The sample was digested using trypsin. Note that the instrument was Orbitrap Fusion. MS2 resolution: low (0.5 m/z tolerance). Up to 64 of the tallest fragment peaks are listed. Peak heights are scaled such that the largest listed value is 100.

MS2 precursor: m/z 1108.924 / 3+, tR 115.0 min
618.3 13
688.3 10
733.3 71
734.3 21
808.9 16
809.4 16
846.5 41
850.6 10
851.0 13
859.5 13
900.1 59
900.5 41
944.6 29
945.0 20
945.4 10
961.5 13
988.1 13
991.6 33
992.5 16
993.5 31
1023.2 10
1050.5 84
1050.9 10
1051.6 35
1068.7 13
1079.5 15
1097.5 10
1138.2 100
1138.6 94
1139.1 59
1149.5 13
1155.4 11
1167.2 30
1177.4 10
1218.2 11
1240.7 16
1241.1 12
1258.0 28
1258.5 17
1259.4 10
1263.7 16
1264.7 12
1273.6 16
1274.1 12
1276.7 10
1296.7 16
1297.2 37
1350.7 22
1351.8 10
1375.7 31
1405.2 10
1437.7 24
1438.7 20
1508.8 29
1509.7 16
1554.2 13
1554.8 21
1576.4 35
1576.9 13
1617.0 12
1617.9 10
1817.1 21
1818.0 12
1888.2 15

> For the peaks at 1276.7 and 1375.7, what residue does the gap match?
Peak-to-peak difference 99.0; matches valine (V), residue mass 99.1.

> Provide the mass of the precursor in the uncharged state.
Result 3323.750 Da; calc: (m/z − 1.00728) × 3.

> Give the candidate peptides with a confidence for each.
1. (tmtpro)-LQGTTSVLGDVQLTVASSNVGFIDTDQVR | 99%

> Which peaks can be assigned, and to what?
618.3,y5
733.3,y6
734.3,y6 isotope
846.5,y7
850.6,b14-H2O++
859.5,b14++
900.1,b15-H2O++
944.6,b16++
988.1,b17++
991.6,b7
992.5,b7 isotope
993.5,y8
1050.5,y9
1138.2,b20++
1149.5,y10
1263.7,y11
1264.7,y11 isotope
1276.7,b10
1297.2,b23++
1350.7,y12
1351.8,y12 isotope
1375.7,b11
1405.2,b25++
1437.7,y13
1438.7,y13 isotope
1508.8,y14
1509.7,y14 isotope
1617.0,b13
1617.9,b13 isotope
1817.1,b15
1818.0,b15 isotope
1888.2,b16

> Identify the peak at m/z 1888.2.
At m/z 1888.2: b16, corresponding to the first 16 residues (LQGTTSVLGDVQLTVA), charge 1+.

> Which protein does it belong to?
BPI fold containing family B member 2 (BPIFB2, A0A5F7Z812), residues 375 to 403; number of other genes with the same peptide: 1.

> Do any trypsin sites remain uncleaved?
Missed sites: 0.